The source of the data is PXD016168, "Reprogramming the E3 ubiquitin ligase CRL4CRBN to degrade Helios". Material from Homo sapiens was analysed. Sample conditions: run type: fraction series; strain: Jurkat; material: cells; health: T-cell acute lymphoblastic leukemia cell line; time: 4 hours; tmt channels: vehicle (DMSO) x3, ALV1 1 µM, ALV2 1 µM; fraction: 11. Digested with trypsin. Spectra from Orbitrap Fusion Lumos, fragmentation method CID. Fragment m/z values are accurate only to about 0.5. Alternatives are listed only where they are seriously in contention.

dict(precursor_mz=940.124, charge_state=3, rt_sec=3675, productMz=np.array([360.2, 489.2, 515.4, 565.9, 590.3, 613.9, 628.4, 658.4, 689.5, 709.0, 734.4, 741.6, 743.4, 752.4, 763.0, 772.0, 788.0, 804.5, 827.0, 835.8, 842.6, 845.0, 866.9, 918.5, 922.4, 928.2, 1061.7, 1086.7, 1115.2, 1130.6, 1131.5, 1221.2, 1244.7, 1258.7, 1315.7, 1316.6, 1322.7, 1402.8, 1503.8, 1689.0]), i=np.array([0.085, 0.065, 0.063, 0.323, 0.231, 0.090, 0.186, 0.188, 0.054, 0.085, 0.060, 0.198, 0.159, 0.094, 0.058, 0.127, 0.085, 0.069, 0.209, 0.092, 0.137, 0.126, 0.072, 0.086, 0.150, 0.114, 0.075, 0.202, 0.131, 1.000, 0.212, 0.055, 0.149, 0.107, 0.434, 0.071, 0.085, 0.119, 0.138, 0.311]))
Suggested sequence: (tmt)-EGVILTN(deam)ESAASTGQPDNDVTEGQR (confidence 95%)
Modified residues: a TMT 6/10/11-plex tag on the N-terminus and deamidation on N7
Elemental formula: C112[13C]4H189N32[15N]O48
Calculated monoisotopic mass: 2817.3467 Da
Share of listed intensity explained: 89%
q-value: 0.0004
From protein: RNA cytosine C(5)-methyltransferase NSUN2 (NSUN2, Q08J23)
Location: 713-737
Organism: Homo sapiens
Measured neutral mass: 2817.350 Da
Order not fixed by the main ion series: E1-V3, N7-E8, S9-A10, A11-S12, G14-Q15, P16-D17, G23-Q24
Interpreted peaks:
y3: 360.2
y4: 489.2
b3: 515.4
y10++: 565.9
y5: 590.3
b4: 628.4
y12++: 658.4
y6: 689.5
y13++: 709.0
b5: 741.6
y14-H2O++ or b13-H2O++: 743.4
y14++ or b13++: 752.4
b14-H2O++: 772.0
y15++: 788.0
y7: 804.5
b6: 842.6
b15++: 845.0
y17++: 866.9
y8: 918.5
y18-H2O++: 922.4
b8: 1086.7
b20++: 1115.2
y10: 1130.6
y10 isotope: 1131.5
b22-H2O++: 1221.2
b10: 1244.7
y11 or b23++: 1258.7
y12: 1315.7
y12 isotope: 1316.6
b24++: 1322.7
b12: 1402.8
b13 or y14: 1503.8
b15: 1689.0